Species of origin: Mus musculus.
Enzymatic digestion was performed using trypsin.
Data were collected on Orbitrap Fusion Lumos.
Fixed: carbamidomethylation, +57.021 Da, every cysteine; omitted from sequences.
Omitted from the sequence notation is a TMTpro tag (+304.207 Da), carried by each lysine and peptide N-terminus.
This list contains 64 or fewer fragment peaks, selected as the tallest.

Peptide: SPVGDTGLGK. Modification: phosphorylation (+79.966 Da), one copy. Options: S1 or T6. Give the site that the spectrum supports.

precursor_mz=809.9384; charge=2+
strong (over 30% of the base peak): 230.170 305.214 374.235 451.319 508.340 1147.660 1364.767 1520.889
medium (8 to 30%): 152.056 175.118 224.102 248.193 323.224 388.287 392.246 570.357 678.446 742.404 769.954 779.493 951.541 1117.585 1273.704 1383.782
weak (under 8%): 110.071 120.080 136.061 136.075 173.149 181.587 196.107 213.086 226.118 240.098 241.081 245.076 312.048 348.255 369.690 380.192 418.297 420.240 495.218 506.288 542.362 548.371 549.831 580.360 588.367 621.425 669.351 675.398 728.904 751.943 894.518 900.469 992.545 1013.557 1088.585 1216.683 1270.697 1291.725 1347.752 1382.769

Position of the modification: S1. Written out: S(ph)PVGDTGLGK. Putting the modification on S1 matches y5 at 779.493, y7 at 951.541 and y9 at 1147.660; putting it on T6 does not.

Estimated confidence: confident, 99%
Fragment ions:
- 305.214: intact tag
- 451.319: y1
- 508.340: y2
- 570.357: b3-H3PO4
- 621.425: y3
- 678.446: y4
- 742.404: b5-H3PO4
- 779.493: y5
- 894.518: y6
- 900.469: b7-H3PO4
- 951.541: y7
- 1013.557: b8-H3PO4
- 1147.660: y9